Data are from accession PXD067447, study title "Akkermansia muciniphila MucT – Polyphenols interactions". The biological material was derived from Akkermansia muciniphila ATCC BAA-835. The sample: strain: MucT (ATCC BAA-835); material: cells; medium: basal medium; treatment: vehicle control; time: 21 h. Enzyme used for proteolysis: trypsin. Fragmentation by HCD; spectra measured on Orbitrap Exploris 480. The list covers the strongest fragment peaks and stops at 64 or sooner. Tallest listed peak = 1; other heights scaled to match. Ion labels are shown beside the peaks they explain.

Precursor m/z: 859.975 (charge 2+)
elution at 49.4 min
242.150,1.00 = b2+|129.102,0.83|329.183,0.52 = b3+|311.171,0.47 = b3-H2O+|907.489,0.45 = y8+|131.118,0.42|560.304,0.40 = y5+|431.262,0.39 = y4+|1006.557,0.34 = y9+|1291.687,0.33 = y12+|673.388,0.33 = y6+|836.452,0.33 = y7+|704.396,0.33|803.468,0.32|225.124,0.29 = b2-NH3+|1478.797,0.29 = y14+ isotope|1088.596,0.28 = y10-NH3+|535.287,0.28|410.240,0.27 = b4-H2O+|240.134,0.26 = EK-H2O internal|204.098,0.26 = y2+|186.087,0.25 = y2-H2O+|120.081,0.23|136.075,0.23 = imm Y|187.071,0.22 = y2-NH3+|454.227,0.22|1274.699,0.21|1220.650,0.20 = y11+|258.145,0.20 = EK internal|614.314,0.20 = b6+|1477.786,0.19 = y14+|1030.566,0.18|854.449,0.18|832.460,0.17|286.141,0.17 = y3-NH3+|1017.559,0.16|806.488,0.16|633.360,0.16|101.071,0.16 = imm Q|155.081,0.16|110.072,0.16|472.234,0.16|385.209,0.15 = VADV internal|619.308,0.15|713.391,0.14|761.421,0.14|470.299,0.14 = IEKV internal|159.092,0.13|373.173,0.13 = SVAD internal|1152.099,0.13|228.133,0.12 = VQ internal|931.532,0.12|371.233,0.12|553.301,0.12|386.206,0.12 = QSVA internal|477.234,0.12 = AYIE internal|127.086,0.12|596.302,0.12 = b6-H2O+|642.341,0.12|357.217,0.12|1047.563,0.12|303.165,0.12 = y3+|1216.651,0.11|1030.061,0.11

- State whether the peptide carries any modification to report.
  Modifications to report: none.

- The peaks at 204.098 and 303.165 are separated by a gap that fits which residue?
  Taking the difference yields 99.067, in agreement with valine (V), residue mass 99.068.

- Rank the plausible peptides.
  {"LQSVADVVAYIEKVQG": "99%"}

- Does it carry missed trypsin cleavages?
  1; cleavage was missed after K13.

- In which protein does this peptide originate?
  Acyl carrier protein (acpP, B2UQS2), residues 65 to 80.